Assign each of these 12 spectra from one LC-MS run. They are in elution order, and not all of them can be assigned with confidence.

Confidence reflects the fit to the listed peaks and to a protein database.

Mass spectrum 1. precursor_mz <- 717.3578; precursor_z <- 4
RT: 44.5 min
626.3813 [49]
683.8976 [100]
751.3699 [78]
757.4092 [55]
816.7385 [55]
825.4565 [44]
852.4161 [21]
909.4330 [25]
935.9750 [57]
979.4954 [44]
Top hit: (+304.21)-K(+304.21)TGVAGEDM(+15.99)QDNSGTY(+79.97)GK(+304.21) [fairly high, 90%]
Formula: C99[13C]21H196N25[15N]6O44PS
Bonds covered: 7 of 17
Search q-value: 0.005
Protein: Protein kinase C delta type (PRKCD, Q05655)
Protein's organism: Homo sapiens
Order taken from the database: K1-E7, Q10-N12, Y16-K18
Assigned peaks: {"683.8976": "b8++", "751.3699": "y3", "935.9750": "b12++", "757.4092": "b9++", "626.3813": "b7++", "979.4954": "b13++", "909.4330": "y5", "852.4161": "y4"}

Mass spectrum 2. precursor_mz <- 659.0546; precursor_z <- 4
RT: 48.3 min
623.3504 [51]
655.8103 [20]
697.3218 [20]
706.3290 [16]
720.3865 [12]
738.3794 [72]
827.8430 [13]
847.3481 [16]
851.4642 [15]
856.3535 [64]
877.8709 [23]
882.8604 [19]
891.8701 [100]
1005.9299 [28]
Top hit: (+304.21)-ANHSSHQEDTY(+79.97)GALDFTLSR [fairly high, 90%]
Formula: C103[13C]7H167N30[15N]2O41P
Bonds covered: 7 of 19
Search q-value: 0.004
Protein: Protein transport protein Sec16A (SEC16A, O15027)
Protein's organism: Homo sapiens
Order taken from the database: A1-D9, F16-R20
Assigned peaks: {"891.8701": "b13++", "738.3794": "y6", "856.3535": "b12++", "623.3504": "y5", "1005.9299": "b15++", "697.3218": "b10-H2O++", "655.8103": "b9++", "882.8604": "b13-H2O++", "706.3290": "b10++", "847.3481": "b12-H2O++", "851.4642": "y7", "827.8430": "b11++"}

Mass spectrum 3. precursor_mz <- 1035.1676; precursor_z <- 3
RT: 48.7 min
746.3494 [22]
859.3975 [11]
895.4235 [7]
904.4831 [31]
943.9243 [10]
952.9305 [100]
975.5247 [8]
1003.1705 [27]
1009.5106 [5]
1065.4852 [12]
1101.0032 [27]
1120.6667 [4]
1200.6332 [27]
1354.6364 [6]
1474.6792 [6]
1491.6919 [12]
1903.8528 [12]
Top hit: (+304.21)-YC(+57.02)RPESQEHPEADPGAAPY(+79.97)LK(+304.21) [fairly high, 90%]
Formula: C121[13C]14H206N31[15N]4O44PS
Bonds covered: 6 of 20
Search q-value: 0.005
Protein: Isoform Del-701 of Signal transducer and activator of transcription 3 (STAT3, P40763-2)
Protein's organism: Homo sapiens
Order taken from the database: Y1-E8, P10-E11, A12-D13, P14-A16, P18-K21
Assigned peaks: {"904.4831": "y4", "1200.6332": "y8", "746.3494": "b9++", "1491.6919": "b9", "1903.8528": "b13", "859.3975": "b11++", "943.9243": "b13-NH3++", "975.5247": "y5", "1354.6364": "b8", "1474.6792": "b9-NH3"}

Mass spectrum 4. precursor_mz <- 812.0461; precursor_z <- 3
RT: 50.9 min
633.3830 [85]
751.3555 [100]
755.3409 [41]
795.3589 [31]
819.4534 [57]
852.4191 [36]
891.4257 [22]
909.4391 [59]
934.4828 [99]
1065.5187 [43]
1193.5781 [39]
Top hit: (+304.21)-TGVAGEDM(+15.99)QDNSGTY(+79.97)GK(+304.21) [fairly high, 90%]
Formula: C85[13C]14H159N22[15N]4O40PS
Bonds covered: 5 of 16
Protein: Protein kinase C delta type (PRKCD, Q05655)
Protein's organism: Homo sapiens
Order taken from the database: T1-A4, G5-E6, M8-S12, T14-K17
Assigned peaks: {"934.4828": "b7", "633.3830": "b4", "909.4391": "y5", "819.4534": "b6", "852.4191": "y4", "891.4257": "y5-H2O"}

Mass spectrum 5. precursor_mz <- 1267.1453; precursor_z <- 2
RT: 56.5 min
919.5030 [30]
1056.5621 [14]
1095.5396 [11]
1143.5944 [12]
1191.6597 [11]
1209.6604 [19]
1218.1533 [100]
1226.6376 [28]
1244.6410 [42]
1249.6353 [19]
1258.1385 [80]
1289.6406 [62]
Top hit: (+304.21)-LSLEGDHSTPPSAY(+79.97)GSVK(+304.21) [very low, 35%]; alternatively (+304.21)-LSLEGDHSTPPSAYGS(+79.97)VK(+304.21) [very low, 30%]; alternatively (+304.21)-LSLEGDHSTPPS(+79.97)AYGSVK(+304.21) [very low, 25%]
The site of the modification is ambiguous.
Assigned peaks, taking the likeliest candidate: {"1218.1533": "p-H3PO4++", "1258.1385": "p-H2O++", "1289.6406": "y9", "1244.6410": "b9", "919.5030": "b6", "1226.6376": "b9-H2O", "1056.5621": "b7", "1143.5944": "b8", "1095.5396": "y7"}

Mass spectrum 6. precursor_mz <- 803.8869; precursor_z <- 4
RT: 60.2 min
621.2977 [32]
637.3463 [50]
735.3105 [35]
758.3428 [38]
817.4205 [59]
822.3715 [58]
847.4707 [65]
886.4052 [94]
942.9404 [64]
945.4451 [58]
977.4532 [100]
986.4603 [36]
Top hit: (+304.21)-MK(+304.21)DC(+57.02)EY(+79.97)QQISPGAAPLPAS(+79.97)PGAR [fairly high, 90%]
Formula: C120[13C]14H218N32[15N]4O46P2S2
Bonds covered: 7 of 22
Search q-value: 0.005
Protein: Palmitoyltransferase ZDHHC18 (ZDHHC18, Q9NUE0)
Protein's organism: Homo sapiens
Order taken from the database: M1-Y6, P11-A14, P15-L16, P17-R23
Assigned peaks: {"977.4532": "b10-H2O++", "886.4052": "b8++", "847.4707": "y9-H3PO4", "942.9404": "b9++", "822.3715": "b7++", "945.4451": "y9", "637.3463": "y7-H3PO4", "758.3428": "b6++", "986.4603": "b10++", "735.3105": "y7", "621.2977": "y13++"}

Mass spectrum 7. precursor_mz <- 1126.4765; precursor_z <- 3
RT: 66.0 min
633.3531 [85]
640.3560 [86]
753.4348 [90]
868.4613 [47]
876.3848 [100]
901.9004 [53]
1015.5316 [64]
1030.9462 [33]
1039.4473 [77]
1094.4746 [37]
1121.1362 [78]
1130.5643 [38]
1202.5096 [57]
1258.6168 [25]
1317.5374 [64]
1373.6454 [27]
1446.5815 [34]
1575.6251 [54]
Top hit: (+304.21)-DNVY(+79.97)YYDEEGGGEEDQDFDLSQLHR [high, 98%]
Formula: C136[13C]7H203N34[15N]2O57P
Bonds covered: 14 of 24
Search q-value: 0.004
Protein: Cadherin-1 (CDH1, P12830)
Protein's organism: Homo sapiens
Order taken from the database: D1-V3, G10-E14, S21-R25
Assigned peaks: {"876.3848": "b4", "753.4348": "y6", "640.3560": "y5", "633.3531": "b3", "1039.4473": "b5", "1317.5374": "b7", "1015.5316": "y8", "1202.5096": "b6", "1575.6251": "b9", "901.9004": "y16++", "868.4613": "y7", "1130.5643": "y9", "1446.5815": "b8", "1030.9462": "y18++", "1373.6454": "y11", "1258.6168": "y10"}

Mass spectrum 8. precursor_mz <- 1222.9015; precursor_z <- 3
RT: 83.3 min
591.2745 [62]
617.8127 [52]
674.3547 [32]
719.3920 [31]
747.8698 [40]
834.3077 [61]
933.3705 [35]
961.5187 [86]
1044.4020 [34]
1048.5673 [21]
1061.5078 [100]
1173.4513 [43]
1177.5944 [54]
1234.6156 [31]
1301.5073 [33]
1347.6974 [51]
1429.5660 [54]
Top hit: (+304.21)-VAEDLESEGLM(+15.99)AEEVQAVQQQEVY(+79.97)GMMPR [fairly high, 90%]
Formula: C145[13C]7H246N37[15N]2O57PS3
Bonds covered: 8 of 28
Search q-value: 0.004
Protein: Spectrin alpha chain, non-erythrocytic 1 (SPTAN1, Q13813)
Protein's organism: Homo sapiens
Order taken from the database: V1-D4, L5-E6, S7-E8, M11-E22, G25-R29
Assigned peaks: {"961.5187": "b6", "591.2745": "y5", "834.3077": "y6", "1429.5660": "y11-NH3", "1177.5944": "b8", "1347.6974": "b10", "1173.4513": "y9-NH3", "933.3705": "y7", "1044.4020": "y8-H2O", "1301.5073": "y10-NH3", "1234.6156": "b9", "719.3920": "b4"}

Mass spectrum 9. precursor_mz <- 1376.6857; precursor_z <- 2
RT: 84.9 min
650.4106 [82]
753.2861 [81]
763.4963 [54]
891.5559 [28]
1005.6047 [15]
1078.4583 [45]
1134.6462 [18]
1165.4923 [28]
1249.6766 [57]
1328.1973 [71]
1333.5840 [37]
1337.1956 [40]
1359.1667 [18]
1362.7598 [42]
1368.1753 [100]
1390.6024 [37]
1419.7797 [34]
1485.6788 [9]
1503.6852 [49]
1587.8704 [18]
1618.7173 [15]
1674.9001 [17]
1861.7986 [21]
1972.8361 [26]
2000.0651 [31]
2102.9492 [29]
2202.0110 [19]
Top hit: (+304.21)-FVVIQNEDLGPASPLDSTFY(+79.97)R [high, 99%]
Formula: C116[13C]7H188N27[15N]2O40P
Bonds covered: 12 of 20
Protein: Receptor tyrosine-protein kinase erbB-2 (ERBB2, P04626)
Protein's organism: Homo sapiens
Order taken from the database: F1-V2, P11-A12, P14-D16, S17-R21
Assigned peaks: {"1368.1753": "p-NH3++", "1249.6766": "b8", "763.4963": "b4", "1503.6852": "y13", "1078.4583": "y8", "1362.7598": "b9", "1333.5840": "y11", "1390.6024": "y12", "1419.7797": "b10", "2000.0651": "b16", "2102.9492": "y18", "891.5559": "b5", "1165.4923": "y9", "1972.8361": "y17-NH3", "1861.7986": "y16", "2202.0110": "y19", "1134.6462": "b7", "1587.8704": "b12", "1674.9001": "b13", "1005.6047": "b6", "1618.7173": "y14", "1485.6788": "y13-H2O"}

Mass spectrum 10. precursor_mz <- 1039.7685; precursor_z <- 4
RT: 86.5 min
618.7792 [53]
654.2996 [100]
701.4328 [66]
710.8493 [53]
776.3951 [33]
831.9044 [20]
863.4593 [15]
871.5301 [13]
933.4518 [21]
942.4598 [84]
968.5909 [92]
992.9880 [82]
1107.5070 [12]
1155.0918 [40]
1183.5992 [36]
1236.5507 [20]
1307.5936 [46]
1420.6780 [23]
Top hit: (+304.21)-LDDQSEDEALELEGPLITPGSGSIY(+79.97)SSPGLYSK(+304.21) [fairly high, 85%]
Formula: C167[13C]14H286N37[15N]4O67P
Bonds covered: 9 of 32
Protein: Fermitin family homolog 2 (FERMT2, Q96AC1)
Protein's organism: Homo sapiens
Order taken from the database: L1-S5, E6-D7, E11-I17, P19-S27, G29-K33
Assigned peaks: {"968.5909": "y6", "942.4598": "y15++", "992.9880": "y16++", "1307.5936": "b9", "1420.6780": "b10", "933.4518": "y15-H2O++", "1236.5507": "b8", "863.4593": "b5", "871.5301": "y5", "1107.5070": "b7"}

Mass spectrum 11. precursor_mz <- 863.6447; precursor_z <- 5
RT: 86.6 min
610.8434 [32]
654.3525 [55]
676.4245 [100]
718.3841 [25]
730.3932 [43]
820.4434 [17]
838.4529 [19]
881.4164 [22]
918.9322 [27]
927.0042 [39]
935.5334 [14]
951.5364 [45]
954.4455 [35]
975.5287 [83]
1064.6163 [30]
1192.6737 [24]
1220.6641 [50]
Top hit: (+304.21)-AFMPSILQNETY(+79.97)GALLSGSPPPAQPAAPSTTSAPPLPPR [fairly high, 85%]
Formula: C185[13C]7H303N46[15N]2O60PS
Bonds covered: 11 of 38
Protein: Arf-GAP with SH3 domain, ANK repeat and PH domain-containing protein 2 (ASAP2, O43150)
Protein's organism: Homo sapiens
Order taken from the database: A1-M3, P4-S5, N9-S19, P21-Q24, P25-A27, P28-T30, T31-A33, P34-R39
Assigned peaks: {"676.4245": "y6", "975.5287": "y20++", "654.3525": "b3", "1220.6641": "y12", "951.5364": "b6", "730.3932": "y15++", "927.0042": "y19++", "610.8434": "y12++", "1064.6163": "b7", "1192.6737": "b8", "838.4529": "b5", "820.4434": "b5-H2O", "935.5334": "y9"}

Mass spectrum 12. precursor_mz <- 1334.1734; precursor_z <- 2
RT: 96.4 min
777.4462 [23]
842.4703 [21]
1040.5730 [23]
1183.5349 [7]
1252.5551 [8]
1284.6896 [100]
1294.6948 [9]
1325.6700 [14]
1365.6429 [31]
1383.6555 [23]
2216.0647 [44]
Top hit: (+304.21)-FPLDY(+79.97)YSIPFPTPTTPLTGR [low, 55%]; alternatively (+304.21)-FPLDYY(+79.97)SIPFPTPTTPLTGR [very low, 30%]
The site of the modification is ambiguous.
Protein: Ubiquitin-associated protein 2-like (UBAP2L, Q14157)
Protein's organism: Homo sapiens
Assigned peaks, taking the likeliest candidate: {"1284.6896": "y12", "2216.0647": "y19", "1365.6429": "b8-H2O", "777.4462": "b4", "1040.5730": "y10", "1383.6555": "b8", "842.4703": "y8", "1325.6700": "p-NH3++", "1252.5551": "b7-H2O", "1183.5349": "b6"}

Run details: Origin (species): Homo sapiens. The sample: strain: Cuto28 (ROS1 fusion lung adenocarcinoma cell line); material: cells. The protein sample was treated with trypsin for digestion. MS instrument: Q Exactive.